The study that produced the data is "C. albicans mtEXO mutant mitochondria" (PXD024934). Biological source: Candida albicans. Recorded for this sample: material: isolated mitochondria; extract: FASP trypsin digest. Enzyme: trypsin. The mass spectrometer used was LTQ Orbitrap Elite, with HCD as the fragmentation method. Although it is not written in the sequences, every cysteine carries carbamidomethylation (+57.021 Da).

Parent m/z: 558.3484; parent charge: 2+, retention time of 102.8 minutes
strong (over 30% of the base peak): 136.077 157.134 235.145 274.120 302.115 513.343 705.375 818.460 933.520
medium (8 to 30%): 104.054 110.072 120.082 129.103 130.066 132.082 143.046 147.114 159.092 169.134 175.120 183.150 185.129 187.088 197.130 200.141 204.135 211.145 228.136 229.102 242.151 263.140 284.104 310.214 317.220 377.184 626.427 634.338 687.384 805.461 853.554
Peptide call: YVNIIPVIGK
Confidence: secure, 99%
Alternatives: n/a
Mods: none
Chemical formula: C54H90N12O13
Precursor mass error: +6.5 ppm
Explained intensity: 36%
Bond coverage: 7 of 9
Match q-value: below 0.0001
Taxon: Candida albicans
Measured neutral mass: 1114.682 Da
Residues the ladder does not order: Y1-V2, P6-V7
Assigned peaks: {"129.103": "y1-H2O", "136.077": "Y immonium", "147.114": "y1", "204.135": "y2", "235.145": "a2", "263.140": "b2", "310.214": "int(IPV)", "317.220": "y3", "377.184": "b3", "513.343": "y5", "626.427": "y6", "853.554": "y8"}